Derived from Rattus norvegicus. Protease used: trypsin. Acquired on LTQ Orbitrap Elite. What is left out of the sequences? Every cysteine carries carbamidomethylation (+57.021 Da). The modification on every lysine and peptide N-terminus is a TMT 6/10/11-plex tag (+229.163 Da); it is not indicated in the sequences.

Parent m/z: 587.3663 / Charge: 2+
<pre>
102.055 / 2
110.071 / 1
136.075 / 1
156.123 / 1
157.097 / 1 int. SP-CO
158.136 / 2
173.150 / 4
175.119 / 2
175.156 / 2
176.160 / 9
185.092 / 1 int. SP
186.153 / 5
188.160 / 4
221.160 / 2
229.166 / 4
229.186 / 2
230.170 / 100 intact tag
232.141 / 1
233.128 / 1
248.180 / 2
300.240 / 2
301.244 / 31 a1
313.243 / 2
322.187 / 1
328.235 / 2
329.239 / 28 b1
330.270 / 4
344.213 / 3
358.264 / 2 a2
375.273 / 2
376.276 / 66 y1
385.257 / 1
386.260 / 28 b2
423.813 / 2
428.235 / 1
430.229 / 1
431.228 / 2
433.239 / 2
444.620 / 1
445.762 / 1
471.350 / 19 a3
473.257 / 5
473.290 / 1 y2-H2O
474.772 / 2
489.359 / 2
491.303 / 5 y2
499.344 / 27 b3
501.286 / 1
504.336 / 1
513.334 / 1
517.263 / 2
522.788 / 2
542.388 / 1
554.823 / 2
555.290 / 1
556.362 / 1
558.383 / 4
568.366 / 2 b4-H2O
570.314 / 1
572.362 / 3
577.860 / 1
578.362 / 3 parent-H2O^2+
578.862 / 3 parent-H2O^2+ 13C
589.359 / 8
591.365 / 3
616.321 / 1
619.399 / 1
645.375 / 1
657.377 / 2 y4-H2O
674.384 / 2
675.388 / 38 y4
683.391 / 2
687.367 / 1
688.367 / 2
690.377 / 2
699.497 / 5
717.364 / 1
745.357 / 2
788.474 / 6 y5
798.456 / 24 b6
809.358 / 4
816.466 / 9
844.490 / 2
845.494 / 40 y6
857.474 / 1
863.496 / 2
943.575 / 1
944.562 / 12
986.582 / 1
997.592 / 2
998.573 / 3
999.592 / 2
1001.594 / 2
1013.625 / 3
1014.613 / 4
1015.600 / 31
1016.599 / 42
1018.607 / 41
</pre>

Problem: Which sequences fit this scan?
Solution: VGISPDK (0.85)

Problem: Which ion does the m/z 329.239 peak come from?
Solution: The ion at m/z 329.239 is b1, corresponding to the first residue (V), charge 1+.